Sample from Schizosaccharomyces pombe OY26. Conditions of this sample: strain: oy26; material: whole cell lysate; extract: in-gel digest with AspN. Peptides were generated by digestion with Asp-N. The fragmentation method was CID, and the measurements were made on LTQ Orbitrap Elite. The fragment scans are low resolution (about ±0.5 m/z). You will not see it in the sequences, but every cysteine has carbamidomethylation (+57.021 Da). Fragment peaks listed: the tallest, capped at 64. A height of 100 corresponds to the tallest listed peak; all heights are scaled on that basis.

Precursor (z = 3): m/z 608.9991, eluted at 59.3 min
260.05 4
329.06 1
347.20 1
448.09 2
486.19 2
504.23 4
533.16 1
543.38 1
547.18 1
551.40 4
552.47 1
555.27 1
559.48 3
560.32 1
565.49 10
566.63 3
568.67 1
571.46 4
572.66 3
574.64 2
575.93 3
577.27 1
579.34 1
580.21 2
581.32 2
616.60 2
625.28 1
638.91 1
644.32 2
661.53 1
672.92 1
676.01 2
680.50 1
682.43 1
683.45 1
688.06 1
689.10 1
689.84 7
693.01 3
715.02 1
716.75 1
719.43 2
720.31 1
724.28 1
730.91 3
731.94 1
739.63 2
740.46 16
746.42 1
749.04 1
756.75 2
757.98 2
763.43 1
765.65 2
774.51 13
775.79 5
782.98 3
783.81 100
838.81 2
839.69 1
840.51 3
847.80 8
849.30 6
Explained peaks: 551.40 = y(11)^2 | 565.49 = y(16)^3 | 849.30 = b(8)-NH3 | 774.51 = b(15)-H2O^2 or y(15)-H2O^2 | 783.81 = y(15)^2 or b(15)^2
Interpretation: MKSTFEAAGRVAKGMLK
Est. probability: 99%
PTMs: none
Elemental formula: C79H137N23O22S2
Monoisotopic mass: 1823.9750 Da
Mass error: +0.3 ppm
Share of listed intensity explained: 50%
Bonds covered: 2 of 16
Protein's organism: Schizosaccharomyces pombe
Order taken from the database: K2-E6, A7-K17